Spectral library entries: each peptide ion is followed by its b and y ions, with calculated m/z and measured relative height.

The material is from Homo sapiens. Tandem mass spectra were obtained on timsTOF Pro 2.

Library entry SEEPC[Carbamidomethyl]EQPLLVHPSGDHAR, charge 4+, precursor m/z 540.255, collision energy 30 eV
370.178	89	y7++
383.215	54	y3
438.707	87	y8++
544.783	55	y10++
601.325	46	y11++
603.208	58	b5
649.852	47	y12++
732.250	36	b6
739.348	100	y7
860.309	44	b7
876.407	33	y8

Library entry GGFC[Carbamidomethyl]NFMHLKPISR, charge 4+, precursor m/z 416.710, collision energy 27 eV
262.151	23	y2
375.235	23	y3
422.149	35	b4
425.767	28	y7++
472.288	100	y4
491.287	53	y8++
564.821	28	y9++
600.383	39	y5
621.842	51	y10++
701.842	17	b12++
701.858	30	y11++
713.467	31	y6
850.526	27	y7
951.360	24	b8
981.566	19	y8

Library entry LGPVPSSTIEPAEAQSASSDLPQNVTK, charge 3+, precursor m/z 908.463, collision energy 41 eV
248.160	87	y2
268.166	68	b3
367.234	84	b4
461.272	25	y4
589.330	88	y5
623.817	97	y12++
638.351	88	b7
686.383	79	y6
687.847	82	y13++
739.398	96	b8
799.467	93	y7
852.483	11	b9
871.931	100	y17++
914.494	44	y8
981.525	67	b10
1001.526	49	y9
1078.578	42	b11
1088.558	72	y10
1159.595	36	y11
1228.611	46	y24++
1246.627	94	y12
1278.658	59	b13
1445.723	33	y14
1477.753	24	b15

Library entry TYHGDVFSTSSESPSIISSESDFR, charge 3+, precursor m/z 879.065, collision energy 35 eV
322.187	13	y2
402.177	26	b3
437.214	31	y3
454.201	29	b8++
459.199	9	b4
524.246	12	y4
527.264	31	y9++
574.226	14	b5
619.307	100	y11++
653.289	41	y5
656.278	30	b12++
662.823	38	y12++
673.294	26	b6
699.794	59	b13++
727.344	27	y13++
740.321	69	y6
748.320	40	b14++
770.860	35	y14++
791.836	25	b15++
814.376	29	y15++
820.362	39	b7
827.353	48	y7
848.378	60	b16++
904.921	21	b17++
907.394	18	b8
908.416	27	y17++
940.437	40	y8
948.437	44	b18++
991.953	26	b19++
1008.442	22	b9
1053.521	19	y9
1056.474	31	b20++
1095.474	13	b10
1140.553	2	y10
1182.506	12	b11
1237.606	27	y11
1311.549	23	b12
1324.638	10	y12
1398.581	12	b13
1695.750	10	b16

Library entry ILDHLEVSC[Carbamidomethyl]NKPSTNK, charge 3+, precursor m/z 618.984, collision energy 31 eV
261.156	62	y2
342.202	44	b3
362.203	28	y3
394.717	37	y7++
449.235	25	y4
454.248	62	b8++
479.261	37	b4
518.248	84	y9++
534.263	35	b9++
546.288	100	y5
567.782	68	y10++
592.345	49	b5
632.304	42	y11++
674.383	39	y6
688.846	44	y12++
721.388	96	b6
757.375	96	y13++
788.426	29	y7
797.898	32	b14++
814.888	89	y14++
820.456	41	b7
854.920	37	b15++
871.431	36	y15++
907.488	27	b8
1035.489	24	y9
1181.562	8	b10
1309.657	17	b11

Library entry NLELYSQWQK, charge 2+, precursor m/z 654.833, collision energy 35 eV
357.177	81	b3
461.251	80	y3
676.341	100	y5
839.405	79	y6
952.489	71	y7

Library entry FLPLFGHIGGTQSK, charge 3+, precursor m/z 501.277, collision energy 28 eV
261.160	23	b2
442.733	63	y9++
516.267	40	y10++
520.273	32	y5
520.290	8	b10++
572.809	82	y11++
577.294	79	y6
621.336	100	y12++
677.878	46	y13++
690.378	28	y7
827.437	33	y8
884.458	35	y9
1031.527	16	y10
1144.611	28	y11

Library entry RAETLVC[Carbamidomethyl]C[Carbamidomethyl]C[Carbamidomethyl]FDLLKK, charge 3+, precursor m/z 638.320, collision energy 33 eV
275.208	41	y2
458.236	34	b4
501.376	43	y4
542.270	38	y8++
571.320	100	b5
616.403	41	y5
670.388	43	b6
763.471	27	y6
830.419	30	b7
923.502	24	y7
990.450	31	b8
1083.533	25	y8

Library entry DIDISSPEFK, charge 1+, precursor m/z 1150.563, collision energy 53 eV
344.145	59	b3
457.229	64	b4
520.277	86	y4
544.261	76	b5
607.309	74	y5
694.341	95	y6
728.346	66	b7
807.425	75	y7
857.389	100	b8
922.452	49	y8
1004.457	43	b9
1035.536	70	y9

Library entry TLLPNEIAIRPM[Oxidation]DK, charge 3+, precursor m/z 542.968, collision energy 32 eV
215.139	41	b2
409.175	10	y3
506.228	63	y4
539.319	31	b5
601.814	100	y10++
650.340	94	y11++
662.329	74	y5
706.882	54	y12++
763.424	15	y13++
775.413	41	y6
846.450	38	y7
959.534	29	y8
1088.577	37	y9
1202.620	32	y10
1299.673	24	y11

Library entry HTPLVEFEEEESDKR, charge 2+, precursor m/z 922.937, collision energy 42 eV
239.114	100	b2
303.214	80	y2
449.251	99	b4
548.319	43	b5
677.362	27	b6
824.430	32	b7
1168.512	74	y9
1396.623	39	y11
1606.760	49	y13

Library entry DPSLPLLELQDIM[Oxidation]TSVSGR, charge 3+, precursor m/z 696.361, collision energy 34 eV
300.119	99	b3
418.241	82	y4
433.724	91	y8++
491.237	87	y9++
505.273	79	y5
555.266	100	y10++
606.321	23	y6
623.340	73	b6
732.872	66	y13++
736.424	60	b7
753.356	67	y7
837.940	71	y15++
865.467	98	b8
866.440	55	y8
894.482	92	y16++
978.551	61	b9
981.467	40	y9
1106.609	62	b10
1109.526	43	y10
1221.636	41	b11
1222.610	59	y11